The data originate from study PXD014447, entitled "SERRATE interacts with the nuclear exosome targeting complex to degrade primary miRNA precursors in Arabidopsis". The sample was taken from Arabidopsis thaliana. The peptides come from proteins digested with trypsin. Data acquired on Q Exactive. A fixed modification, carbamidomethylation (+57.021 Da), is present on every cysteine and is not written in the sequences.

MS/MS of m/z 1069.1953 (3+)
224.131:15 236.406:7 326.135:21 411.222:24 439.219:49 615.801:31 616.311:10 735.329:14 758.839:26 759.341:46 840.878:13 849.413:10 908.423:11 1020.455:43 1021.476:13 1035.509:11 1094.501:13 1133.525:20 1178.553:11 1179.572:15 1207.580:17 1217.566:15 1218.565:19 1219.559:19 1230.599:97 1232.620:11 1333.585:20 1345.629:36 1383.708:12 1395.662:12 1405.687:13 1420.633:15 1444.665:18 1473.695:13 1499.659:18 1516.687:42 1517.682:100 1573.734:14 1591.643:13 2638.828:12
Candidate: LTFEEGVQMLKEAGVEVDPLGDLNTESER (90%)
Chemical formula: C137H221N35O51S | Calculated mass: 3204.5496 Da | Error: +4.5 ppm | Cleavages seen: 9 of 28 | Measured neutral mass: 3204.564 Da | Residues the ladder does not order: L1-E12, A13-V15, G21-D22, N24-R29
Ion assignments: 735.329: y6 | 1020.455: y9 | 1133.525: y10 | 1230.599: y11 | 615.801: y11^2 | 1345.629: y12 | 1444.665: y13 | 1573.734: y14 | 1405.687: b12 | 1179.572: b22^2